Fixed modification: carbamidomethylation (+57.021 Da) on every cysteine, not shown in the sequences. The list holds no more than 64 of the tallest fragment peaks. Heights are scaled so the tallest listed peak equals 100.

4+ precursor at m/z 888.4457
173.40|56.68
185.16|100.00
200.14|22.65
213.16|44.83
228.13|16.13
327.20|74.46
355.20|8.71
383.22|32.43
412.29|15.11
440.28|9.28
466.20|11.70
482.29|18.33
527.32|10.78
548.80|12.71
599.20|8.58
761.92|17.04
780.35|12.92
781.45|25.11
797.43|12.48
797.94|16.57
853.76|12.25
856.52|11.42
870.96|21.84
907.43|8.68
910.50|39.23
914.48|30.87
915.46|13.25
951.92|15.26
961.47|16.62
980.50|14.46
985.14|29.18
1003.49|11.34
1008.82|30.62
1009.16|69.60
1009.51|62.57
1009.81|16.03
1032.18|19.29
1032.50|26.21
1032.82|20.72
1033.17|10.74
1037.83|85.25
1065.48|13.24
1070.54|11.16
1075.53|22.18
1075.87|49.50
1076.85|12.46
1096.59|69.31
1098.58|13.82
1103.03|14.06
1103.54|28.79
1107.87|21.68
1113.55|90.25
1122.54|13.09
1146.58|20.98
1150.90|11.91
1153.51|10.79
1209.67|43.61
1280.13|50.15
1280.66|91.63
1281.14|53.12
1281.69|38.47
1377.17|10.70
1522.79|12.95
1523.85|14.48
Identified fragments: 383.22 y3; 482.29 y4; 781.45 y6; 910.50 y7; 1096.59 y9; 548.80 y9^2; 1209.67 y10; 761.92 y13^2; 797.43 y14^2; 870.96 y15^2; 914.48 y16^2; 1103.03 y19^2; 1280.13 y23^2; 853.76 y23^3; 1377.17 y25^2; 961.47 y26^3; 985.14 y27^3; 1008.82 y28^3; 1037.83 y29^3; 1075.53 y30^3; 1113.55 y31^3; 1146.58 y32^3; 213.16 b2; 327.20 b3; 440.28 b4; 527.32 b5; 185.16 a2; 412.29 a4; 200.14 int(NL-CO); 228.13 int(NL); 355.20 int(PASV); 797.94 y14^2 isotope; 1009.16 y28^3 isotope; 1075.87 y30^3 isotope; 1103.54 y19^2 isotope
Peptide matches:
1. LVNLSAAEGHPASVMDMSFANQALSVEWLVAHR (prob. 99%)
Modified residues: none
Elemental formula: C156H244N44O47S2
Error: +1.1 ppm
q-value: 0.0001
Protein's organism: Ferrimicrobium acidiphilum
Precursor neutral mass: 3549.754 Da
Residues the ladder does not order: G9-H10, P11-V14, M15-M17, N21-A23, S25-V26, W28-L29, A31-R33

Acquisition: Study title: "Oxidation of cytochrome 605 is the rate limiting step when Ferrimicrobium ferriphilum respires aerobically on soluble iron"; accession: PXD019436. In terms of species, the sample is from Ferrimicrobium acidiphilum DSM 19497. Sample details: run type: fraction series; strain: DSM 19497; material: cells; fraction: basic reverse phase fraction 06. The digestion used trypsin. The instrument in this experiment was Orbitrap Fusion; ions were fragmented by HCD.